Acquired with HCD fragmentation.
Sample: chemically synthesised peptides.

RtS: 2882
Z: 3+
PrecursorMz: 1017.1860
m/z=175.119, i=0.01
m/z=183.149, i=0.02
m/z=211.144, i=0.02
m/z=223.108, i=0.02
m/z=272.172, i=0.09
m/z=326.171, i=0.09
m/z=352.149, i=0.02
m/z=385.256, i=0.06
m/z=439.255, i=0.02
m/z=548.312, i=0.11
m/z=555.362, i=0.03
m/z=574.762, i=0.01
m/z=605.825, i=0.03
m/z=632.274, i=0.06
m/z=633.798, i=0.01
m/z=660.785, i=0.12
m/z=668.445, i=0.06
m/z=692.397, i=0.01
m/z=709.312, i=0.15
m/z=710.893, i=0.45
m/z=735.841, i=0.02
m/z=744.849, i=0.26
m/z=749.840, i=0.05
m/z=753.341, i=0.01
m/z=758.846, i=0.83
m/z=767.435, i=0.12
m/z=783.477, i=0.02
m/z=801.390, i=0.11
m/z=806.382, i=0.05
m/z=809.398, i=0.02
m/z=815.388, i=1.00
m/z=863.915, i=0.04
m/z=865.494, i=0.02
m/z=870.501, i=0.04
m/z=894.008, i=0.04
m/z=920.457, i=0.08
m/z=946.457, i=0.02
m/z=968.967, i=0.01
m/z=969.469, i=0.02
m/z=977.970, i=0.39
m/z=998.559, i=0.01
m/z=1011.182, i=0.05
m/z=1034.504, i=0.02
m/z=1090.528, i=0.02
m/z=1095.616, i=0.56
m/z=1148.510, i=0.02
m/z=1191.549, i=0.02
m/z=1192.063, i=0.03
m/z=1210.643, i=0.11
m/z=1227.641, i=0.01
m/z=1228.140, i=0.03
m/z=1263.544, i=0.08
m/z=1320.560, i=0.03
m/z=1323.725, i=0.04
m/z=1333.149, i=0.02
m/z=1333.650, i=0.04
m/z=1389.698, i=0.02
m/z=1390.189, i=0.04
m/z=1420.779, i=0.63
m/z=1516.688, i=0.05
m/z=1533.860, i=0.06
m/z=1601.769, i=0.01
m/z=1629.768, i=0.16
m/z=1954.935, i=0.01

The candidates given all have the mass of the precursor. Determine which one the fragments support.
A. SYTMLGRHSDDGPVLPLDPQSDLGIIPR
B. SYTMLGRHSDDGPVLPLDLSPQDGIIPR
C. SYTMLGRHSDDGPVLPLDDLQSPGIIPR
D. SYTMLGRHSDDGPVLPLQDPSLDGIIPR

The peptide is SYTMLGRHSDDGPVLPLDPQSDLGIIPR (A). Tally of matched b and y ions: 42 for A, 37 for B, 36 for C and 35 for D.

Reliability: confident, 99%
Fragment annotation: 175.119 -> y1 | 183.149 -> int LP-CO | 211.144 -> int LP | 223.108 -> a2 | 272.172 -> y2 | 326.171 -> int PLD | 352.149 -> b3 | 385.256 -> y3 | 439.255 -> int LPLD | 548.312 -> y10^2+ | 555.362 -> y5 | 574.762 -> b10^2+ | 605.825 -> y11^2+ | 632.274 -> b11^2+ | 660.785 -> b12^2+ | 668.445 -> y6 | 709.312 -> b13^2+ | 710.893 -> y13^2+ | 749.840 -> b14-H2O^2+ | 758.846 -> b14^2+ | 767.435 -> y14^2+ | 783.477 -> y7 | 806.382 -> b15-H2O^2+ | 809.398 -> b7 | 815.388 -> b15^2+ | 863.915 -> b16^2+ | 865.494 -> y16^2+ | 870.501 -> y8 | 894.008 -> y17^2+ | 920.457 -> b17^2+ | 946.457 -> b8 | 968.967 -> b18-H2O^2+ | 969.469 -> b18-H2O^2+ iso1 | 977.970 -> b18^2+ | 998.559 -> y9 | 1011.182 -> prec-H2O^3+ | 1090.528 -> b20^2+ | 1095.616 -> y10 | 1148.510 -> b10 | 1191.549 -> b22^2+ | 1210.643 -> y11 | 1227.641 -> y23^2+ | 1228.140 -> y23^2+ iso1 | 1263.544 -> b11 | 1320.560 -> b12 | 1323.725 -> y12 | 1333.149 -> b25^2+ | 1333.650 -> b25^2+ iso1 | 1389.698 -> b26^2+ | 1390.189 -> b26^2+ iso1 | 1420.779 -> y13 | 1516.688 -> b14 | 1533.860 -> y14 | 1601.769 -> a15 | 1629.768 -> b15 | 1954.935 -> b18